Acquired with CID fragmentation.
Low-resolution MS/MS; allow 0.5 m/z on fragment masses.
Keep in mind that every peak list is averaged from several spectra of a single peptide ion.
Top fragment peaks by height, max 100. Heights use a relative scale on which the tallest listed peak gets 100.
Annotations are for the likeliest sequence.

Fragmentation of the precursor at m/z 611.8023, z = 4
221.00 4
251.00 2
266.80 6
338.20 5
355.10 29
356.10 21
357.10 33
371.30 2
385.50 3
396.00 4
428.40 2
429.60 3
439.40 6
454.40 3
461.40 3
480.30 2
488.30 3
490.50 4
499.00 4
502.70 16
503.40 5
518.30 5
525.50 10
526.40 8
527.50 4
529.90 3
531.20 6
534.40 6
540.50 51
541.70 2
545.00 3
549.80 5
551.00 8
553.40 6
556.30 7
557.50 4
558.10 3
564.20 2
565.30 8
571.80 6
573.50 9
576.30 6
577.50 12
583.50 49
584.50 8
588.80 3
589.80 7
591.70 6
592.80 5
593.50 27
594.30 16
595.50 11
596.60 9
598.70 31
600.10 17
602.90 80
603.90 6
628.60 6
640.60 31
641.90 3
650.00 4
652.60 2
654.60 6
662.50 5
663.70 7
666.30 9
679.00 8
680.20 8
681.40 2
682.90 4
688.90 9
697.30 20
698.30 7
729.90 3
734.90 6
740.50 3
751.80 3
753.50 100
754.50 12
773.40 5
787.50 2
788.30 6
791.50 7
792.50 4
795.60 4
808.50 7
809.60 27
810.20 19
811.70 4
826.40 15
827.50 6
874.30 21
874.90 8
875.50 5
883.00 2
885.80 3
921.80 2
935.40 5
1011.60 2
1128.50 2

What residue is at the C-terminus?
Arginine, i.e. R.

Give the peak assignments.
338.20 y2, 502.70 b13^3, 540.50 b14^3, 583.50 y5 or b15^3, 640.60 b17^3, 688.90 b12^2, 697.30 y6, 698.30 y6+i, 753.50 b13^2, 810.20 b14^2, 826.40 y7, 827.50 y7+i, 874.30 b15^2, 1128.50 b10

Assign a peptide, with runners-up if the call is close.
LLHETQGHIVTM[+15.9949]ELENGSTYR
Reliability: 0.99
Competing matches: none found

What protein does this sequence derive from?
Small nuclear ribonucleoprotein Sm D3 (smd3, Q9UUC6), residues 7 to 27.

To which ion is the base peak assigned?
Ion b13^2 is the peak at m/z 753.50: the first 13 residues (LLHETQGHIVTME), charge 2+.

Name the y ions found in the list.
y2, y6 and y7.

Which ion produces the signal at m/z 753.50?
The ion at m/z 753.50 is b13^2, corresponding to the first 13 residues (LLHETQGHIVTME), charge 2+.